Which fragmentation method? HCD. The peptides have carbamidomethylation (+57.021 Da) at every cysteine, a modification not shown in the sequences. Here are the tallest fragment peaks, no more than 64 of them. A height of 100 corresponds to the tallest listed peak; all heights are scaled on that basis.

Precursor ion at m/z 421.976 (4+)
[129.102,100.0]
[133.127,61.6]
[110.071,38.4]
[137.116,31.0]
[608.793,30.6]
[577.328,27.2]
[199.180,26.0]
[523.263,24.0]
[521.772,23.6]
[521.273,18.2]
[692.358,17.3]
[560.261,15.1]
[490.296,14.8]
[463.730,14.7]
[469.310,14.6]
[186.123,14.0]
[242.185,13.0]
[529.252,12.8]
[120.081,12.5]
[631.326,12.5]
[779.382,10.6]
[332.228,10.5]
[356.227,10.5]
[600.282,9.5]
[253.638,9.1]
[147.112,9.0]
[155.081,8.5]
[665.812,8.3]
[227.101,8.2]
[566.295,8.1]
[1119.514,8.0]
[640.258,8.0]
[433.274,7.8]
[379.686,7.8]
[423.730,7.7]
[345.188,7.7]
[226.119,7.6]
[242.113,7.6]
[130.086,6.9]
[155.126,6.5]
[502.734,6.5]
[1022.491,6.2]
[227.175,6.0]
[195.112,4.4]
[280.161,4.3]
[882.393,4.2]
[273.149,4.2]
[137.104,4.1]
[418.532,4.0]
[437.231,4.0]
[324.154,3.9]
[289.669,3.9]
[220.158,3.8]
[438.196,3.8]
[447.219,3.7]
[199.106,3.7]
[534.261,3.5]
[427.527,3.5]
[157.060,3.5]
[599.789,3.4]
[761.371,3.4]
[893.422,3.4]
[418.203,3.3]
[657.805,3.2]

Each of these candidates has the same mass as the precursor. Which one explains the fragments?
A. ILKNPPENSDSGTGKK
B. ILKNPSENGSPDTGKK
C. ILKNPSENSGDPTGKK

A, namely ILKNPPENSDSGTGKK.

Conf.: almost certain, 99%
Fragment ions: 129.102 (y1-H2O); 130.086 (y1-NH3); 147.112 (y1); 199.180 (a2); 227.175 (b2); 280.161 (y6-H2O^2+); 324.154 (internal PPE); 332.228 (y3); 356.227 (internal LKN); 433.274 (y4); 438.196 (internal NPPE); 447.219 (y9^2+); 469.310 (b4); 490.296 (y5); 502.734 (y10-H2O^2+); 560.261 (y11^2+); 577.328 (y6); 599.789 (y12-H2O^2+); 600.282 (y12-NH3^2+); 608.793 (y12^2+); 640.258 (internal PPENSD); 665.812 (y13^2+); 692.358 (y7); 761.371 (y8-H2O); 779.382 (y8); 893.422 (y9); 1022.491 (y10); 1119.514 (y11)